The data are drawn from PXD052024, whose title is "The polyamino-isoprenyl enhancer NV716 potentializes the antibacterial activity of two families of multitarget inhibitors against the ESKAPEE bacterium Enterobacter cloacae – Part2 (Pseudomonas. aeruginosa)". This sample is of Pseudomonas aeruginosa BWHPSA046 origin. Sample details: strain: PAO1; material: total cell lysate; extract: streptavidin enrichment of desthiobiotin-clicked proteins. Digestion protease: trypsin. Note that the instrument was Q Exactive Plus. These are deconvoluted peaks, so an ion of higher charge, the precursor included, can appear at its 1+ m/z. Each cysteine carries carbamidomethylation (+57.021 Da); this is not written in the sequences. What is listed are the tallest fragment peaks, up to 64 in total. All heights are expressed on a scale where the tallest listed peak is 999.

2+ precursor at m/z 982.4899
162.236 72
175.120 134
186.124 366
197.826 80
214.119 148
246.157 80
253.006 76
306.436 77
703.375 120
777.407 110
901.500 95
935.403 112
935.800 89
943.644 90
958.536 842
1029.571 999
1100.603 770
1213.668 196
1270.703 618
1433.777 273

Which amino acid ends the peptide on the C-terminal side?
Arginine, i.e. R.

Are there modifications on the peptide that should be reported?
No modification to report.

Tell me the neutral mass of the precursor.
Neutral mass: 1962.965 Da; formula: (m/z − 1.00728) × 2.

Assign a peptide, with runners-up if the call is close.
ANDTEYGLAAGVVTQDLAR
Assignment confidence: firm, 99%

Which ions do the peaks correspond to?
175.120: y1 | 246.157: y2 | 703.375: y6 | 901.500: y8 | 935.403: b9 | 958.536: y9 | 1029.571: y10 | 1100.603: y11 | 1213.668: y12 | 1270.703: y13 | 1433.777: y14

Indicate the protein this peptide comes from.
NAD/NADP-dependent betaine aldehyde dehydrogenase (betB, Q9HTJ1), residues 408 to 426.

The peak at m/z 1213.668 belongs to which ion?
The peak at m/z 1213.668 comes from y12, that is, the last 12 residues (LAAGVVTQDLAR), charge 1+.

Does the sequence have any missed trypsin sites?
No missed cleavages.